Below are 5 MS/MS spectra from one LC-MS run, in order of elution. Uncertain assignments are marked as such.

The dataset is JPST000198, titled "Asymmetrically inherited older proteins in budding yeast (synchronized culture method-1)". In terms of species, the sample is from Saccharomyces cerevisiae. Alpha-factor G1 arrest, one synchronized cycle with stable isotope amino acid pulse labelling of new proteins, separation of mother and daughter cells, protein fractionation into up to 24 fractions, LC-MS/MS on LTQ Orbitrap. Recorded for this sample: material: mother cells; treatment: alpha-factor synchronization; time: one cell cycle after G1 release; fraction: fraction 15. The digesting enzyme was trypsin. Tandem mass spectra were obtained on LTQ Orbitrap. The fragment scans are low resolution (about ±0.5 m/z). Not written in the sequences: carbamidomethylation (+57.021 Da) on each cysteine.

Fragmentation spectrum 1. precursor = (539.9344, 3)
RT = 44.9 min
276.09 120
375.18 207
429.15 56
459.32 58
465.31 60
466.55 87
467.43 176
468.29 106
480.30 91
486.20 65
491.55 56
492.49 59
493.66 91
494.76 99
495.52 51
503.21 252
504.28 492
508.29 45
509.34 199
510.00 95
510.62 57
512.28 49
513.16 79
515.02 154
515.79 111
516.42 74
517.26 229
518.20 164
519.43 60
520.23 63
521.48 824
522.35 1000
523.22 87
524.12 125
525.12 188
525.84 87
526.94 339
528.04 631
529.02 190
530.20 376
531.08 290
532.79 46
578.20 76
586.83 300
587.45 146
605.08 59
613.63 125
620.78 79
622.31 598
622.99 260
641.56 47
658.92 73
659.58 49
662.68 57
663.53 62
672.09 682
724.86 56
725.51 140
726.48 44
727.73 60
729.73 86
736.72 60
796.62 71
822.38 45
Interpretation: NM[Oxidation]IFIGEDHIGIDK (confidence 65%)
Measured neutral mass: 1616.781 Da
Ions assigned: 522.35 [b4] | 622.31 [y11++ or b11++] | 504.28 [b4-H2O] | 375.18 [y3 or b3] | 523.22 [b4 isotope] | 492.49 [y9++]

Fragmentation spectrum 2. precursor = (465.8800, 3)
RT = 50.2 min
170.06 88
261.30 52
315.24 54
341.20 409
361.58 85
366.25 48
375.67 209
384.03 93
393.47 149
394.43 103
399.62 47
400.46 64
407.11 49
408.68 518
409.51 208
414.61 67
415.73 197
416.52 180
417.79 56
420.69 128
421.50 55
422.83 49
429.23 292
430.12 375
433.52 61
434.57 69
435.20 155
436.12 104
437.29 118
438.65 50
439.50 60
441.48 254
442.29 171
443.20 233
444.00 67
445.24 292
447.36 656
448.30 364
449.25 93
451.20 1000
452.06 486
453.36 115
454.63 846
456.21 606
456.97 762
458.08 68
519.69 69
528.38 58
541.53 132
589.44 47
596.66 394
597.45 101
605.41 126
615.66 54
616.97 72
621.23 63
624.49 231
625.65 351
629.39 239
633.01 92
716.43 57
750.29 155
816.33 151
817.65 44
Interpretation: WQHWECQPPK (confidence 75%)
Measured neutral mass: 1394.618 Da
Ions assigned: 451.20 [y4-H2O] | 341.20 [y3] | 625.65 [b9++] | 629.39 [y5] | 435.20 [b3-NH3] | 541.53 [y8++] | 605.41 [y9++] | 384.03 [b5++] | 621.23 [b4-NH3] | 528.38 [b7++]

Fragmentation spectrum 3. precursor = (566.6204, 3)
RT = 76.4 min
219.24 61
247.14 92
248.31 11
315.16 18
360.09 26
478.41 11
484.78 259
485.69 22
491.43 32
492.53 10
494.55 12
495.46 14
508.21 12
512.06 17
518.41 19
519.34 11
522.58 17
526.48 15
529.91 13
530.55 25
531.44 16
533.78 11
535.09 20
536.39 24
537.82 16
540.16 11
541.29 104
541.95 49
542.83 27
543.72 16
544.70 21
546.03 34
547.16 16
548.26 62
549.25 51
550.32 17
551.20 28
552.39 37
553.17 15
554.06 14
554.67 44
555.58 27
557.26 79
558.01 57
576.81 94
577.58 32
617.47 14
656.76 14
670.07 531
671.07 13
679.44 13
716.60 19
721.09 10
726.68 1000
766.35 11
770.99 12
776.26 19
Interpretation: FVIWAPSMHNEPAAK (confidence 95%)
PTMs: none; Molecular formula: C79H116N20O20S; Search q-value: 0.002; Measured neutral mass: 1696.839 Da
Ions assigned: 726.68 [y13++] | 670.07 [y12++] | 484.78 [y13+++] | 541.29 [y10++] | 576.81 [y11++] | 247.14 [b2] | 546.03 [b4] | 360.09 [b3] | 547.16 [b4 isotope]

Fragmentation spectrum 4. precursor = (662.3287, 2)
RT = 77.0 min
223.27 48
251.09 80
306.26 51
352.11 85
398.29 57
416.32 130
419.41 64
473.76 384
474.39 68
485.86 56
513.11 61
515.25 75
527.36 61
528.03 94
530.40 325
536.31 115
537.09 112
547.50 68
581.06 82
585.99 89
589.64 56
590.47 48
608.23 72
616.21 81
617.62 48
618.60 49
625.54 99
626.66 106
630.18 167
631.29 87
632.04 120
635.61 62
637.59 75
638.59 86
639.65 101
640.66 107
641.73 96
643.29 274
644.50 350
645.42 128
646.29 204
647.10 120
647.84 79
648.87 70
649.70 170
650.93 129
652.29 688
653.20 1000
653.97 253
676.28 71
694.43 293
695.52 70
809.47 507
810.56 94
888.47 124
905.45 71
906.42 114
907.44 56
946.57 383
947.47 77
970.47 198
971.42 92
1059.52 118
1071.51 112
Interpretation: YTLHDFQIMR (confidence 99%)
PTMs: none; Molecular formula: C60H90N16O16S; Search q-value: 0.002; Measured neutral mass: 1322.643 Da
Ions assigned: 653.20 [parent-H2O++] | 809.47 [y6] | 473.76 [y7++] | 946.57 [y7] | 530.40 [y8++] | 694.43 [y5] | 630.18 [b5] | 888.47 [b7-NH3] | 1059.52 [y8] | 810.56 [y6 isotope] | 631.29 [b5 isotope] | 581.06 [y9++] | 947.47 [y7 isotope] | 515.25 [b4] | 905.45 [b7] | 695.52 [y5 isotope] | 547.50 [y4] | 419.41 [y3] | 306.26 [y2]

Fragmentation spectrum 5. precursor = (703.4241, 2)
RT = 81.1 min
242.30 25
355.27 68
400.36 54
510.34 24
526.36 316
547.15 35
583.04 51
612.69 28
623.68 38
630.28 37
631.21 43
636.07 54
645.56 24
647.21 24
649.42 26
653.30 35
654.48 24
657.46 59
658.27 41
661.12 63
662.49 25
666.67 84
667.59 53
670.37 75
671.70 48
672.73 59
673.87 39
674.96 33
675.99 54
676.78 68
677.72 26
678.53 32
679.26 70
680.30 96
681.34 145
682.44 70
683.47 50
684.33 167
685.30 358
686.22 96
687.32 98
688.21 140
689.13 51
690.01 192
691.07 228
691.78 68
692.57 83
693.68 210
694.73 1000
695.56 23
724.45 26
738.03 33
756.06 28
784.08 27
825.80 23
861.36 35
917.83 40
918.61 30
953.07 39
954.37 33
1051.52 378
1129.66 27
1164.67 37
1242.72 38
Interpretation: QLLPETTIIHLK (confidence 99%)
PTMs: none; Molecular formula: C65H112N16O18; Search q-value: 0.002; Measured neutral mass: 1404.834 Da
Ions assigned: 694.73 [parent-H2O++] | 1051.52 [y9] | 526.36 [y9++] | 355.27 [b3] | 1242.72 [b11-NH3] | 1164.67 [y10] | 1129.66 [b10-NH3] | 724.45 [y6] | 510.34 [y4]